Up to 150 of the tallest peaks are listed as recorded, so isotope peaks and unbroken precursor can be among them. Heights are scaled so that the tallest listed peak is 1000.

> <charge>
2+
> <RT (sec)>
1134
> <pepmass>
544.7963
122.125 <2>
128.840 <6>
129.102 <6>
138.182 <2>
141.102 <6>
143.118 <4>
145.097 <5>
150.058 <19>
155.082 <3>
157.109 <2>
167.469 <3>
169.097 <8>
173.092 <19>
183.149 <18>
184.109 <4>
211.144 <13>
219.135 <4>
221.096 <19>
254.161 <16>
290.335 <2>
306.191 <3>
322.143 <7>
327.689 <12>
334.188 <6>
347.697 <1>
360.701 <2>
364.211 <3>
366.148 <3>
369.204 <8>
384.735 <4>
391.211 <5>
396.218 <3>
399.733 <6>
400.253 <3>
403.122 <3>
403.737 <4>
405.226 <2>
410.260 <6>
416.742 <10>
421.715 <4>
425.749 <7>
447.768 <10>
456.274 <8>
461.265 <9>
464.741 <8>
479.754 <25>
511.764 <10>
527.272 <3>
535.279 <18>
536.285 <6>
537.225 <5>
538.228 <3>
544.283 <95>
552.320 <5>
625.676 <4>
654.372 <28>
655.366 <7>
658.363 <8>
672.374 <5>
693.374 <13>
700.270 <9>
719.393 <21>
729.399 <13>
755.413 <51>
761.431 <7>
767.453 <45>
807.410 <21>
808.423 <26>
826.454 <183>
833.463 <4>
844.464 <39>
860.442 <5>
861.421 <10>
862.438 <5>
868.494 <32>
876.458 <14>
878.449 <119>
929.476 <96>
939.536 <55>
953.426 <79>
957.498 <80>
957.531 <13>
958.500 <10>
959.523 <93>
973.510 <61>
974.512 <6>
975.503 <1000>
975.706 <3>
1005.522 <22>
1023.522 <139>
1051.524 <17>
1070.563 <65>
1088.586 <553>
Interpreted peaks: 150.058 (y1 +M), 221.096 (y2 +A), 322.143 (y3 +T), 693.374 (y6 +RSK), 807.410 (y7 +N), 878.449 (y8 +A), 975.503 (y9 +P), 211.144 (b2 +IP), 552.320 (b5 +ANR), 767.453 (b7 +SK), 868.494 (b8 +T), 939.536 (b9 +A), 860.442 (y8-H2O), 861.421 (y8-NH3), 957.498 (y9-H2O), 425.749 (b8-H2O++), 461.265 (b9-H2O++), 183.149 (a2), 1088.586 (precursor), 141.102 (int(PA-CO)), 145.097 (int(TA-CO)), 155.082 (int(TA-H2O)), 169.097 (int(PA)), 173.092 (int(TA)), 654.372 (int(PANRSK)), 958.500 (y9-H2O M+1)
Matches:
* IPANRSKTAM (99%)
Modifications: none
Chemical formula: C45H81N15O14S
Calculated monoisotopic mass: 1087.5808 Da
Precursor mass error: -2.5 ppm
Intensity explained: 61%
Bonds covered: 8 of 9
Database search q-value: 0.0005

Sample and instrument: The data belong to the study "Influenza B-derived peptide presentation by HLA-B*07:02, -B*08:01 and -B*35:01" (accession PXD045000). Origin (species): Homo sapiens. Recorded for this sample: strain: C1R.B*07:02; material: B-lymphoblastoid cells; genotype: transfected with HLA-B*07:02; treatment: uninfected; extract: HLA class I peptides immunopurified with W6/32 antibody; fraction: pool 5. Keep in mind that nobody digested this sample with a protease before measuring it. Instrument used: Q Exactive.